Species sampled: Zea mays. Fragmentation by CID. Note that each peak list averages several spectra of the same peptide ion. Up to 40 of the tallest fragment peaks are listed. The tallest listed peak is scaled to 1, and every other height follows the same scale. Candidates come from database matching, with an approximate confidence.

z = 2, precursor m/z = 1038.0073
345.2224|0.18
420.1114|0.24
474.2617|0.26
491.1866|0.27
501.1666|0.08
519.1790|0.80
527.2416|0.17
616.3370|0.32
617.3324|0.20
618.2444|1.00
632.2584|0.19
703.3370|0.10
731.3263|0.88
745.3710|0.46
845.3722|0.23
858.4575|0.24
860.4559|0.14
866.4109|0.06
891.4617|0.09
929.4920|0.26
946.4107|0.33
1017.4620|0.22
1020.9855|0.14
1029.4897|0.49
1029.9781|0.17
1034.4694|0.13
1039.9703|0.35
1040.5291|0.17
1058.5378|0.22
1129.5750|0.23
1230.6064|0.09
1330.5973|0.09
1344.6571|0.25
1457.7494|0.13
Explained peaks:
y3 345.2224
y4 474.2617
y6 616.3370
y7 745.3710
y8 858.4575
y9 929.4920
y10 1058.5378
y11 1129.5750
y12 1230.6064
y13 1344.6571
y14 1457.7494
b4 420.1114
b5 519.1790
b6 618.2444
b7 731.3263
b8 845.3722
b9 946.4107
b10 1017.4620
b13 1330.5973
y10-H2O 1040.5291
y18-H2O^2+ 891.4617
b5-H2O 501.1666
a5 491.1866
a7 703.3370
parent-NH3^2+ 1029.4897
y6 isotope 617.3324
parent-NH3^2+ isotope 1029.9781
Plausible peptides:
1. DC[+57.0215]SGVVINTAEALEAAELGR (almost certain, 99%)
Theoretical neutral mass: 2074.0001 Da
Matched intensity: 87%
Residues whose order the peaks leave open: D1-G4, L18-R20